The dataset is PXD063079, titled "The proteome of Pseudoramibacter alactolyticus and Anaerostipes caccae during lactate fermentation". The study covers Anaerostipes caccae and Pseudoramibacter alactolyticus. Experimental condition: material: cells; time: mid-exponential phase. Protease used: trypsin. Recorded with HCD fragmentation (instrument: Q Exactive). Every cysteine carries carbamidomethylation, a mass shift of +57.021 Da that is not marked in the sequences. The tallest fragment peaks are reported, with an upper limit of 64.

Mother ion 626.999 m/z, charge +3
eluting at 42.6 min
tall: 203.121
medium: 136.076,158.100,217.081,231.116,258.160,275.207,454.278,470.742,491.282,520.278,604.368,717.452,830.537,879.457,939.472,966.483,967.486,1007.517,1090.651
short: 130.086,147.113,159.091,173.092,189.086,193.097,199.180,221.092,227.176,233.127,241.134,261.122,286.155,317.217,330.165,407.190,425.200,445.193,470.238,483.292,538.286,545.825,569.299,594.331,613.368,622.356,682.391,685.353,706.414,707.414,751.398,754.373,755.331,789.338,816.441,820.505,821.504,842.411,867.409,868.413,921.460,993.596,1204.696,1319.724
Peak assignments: 147.113: y1, 275.207: y2, 491.282: y4, 604.368: y5, 717.452: y6, 830.537: y7, 993.596: y8, 1090.651: y9, 545.825: y9 2+, 1204.696: y10, 1319.724: y11, 231.116: b2, 789.338: b7, 130.086: y1-NH3, 594.331: y10-NH3 2+, 816.441: y14-NH3 2+, 203.121: a2, 189.086: int. SE-CO, 199.180: int. IL-CO, 217.081: int. SE, 227.176: int. IL, 233.127: int. PY-CO, 261.122: int. PY, 330.165: int. SEL, 445.193: int. SELD, 136.076: imm(Y)
Likeliest peptide: MVSELDNPYILITDKK
Match confidence: 99%
Modified residues: none; Formula: C84H139N19O27S; Theoretical neutral mass: 1877.9809 Da; Protein match: Chaperonin GroEL (groL, E6MF26); Organism: Pseudoramibacter alactolyticus; Precursor neutral mass: 1877.975 Da; Stretches of unproven order: M1-V2, S3-L5, T13-D14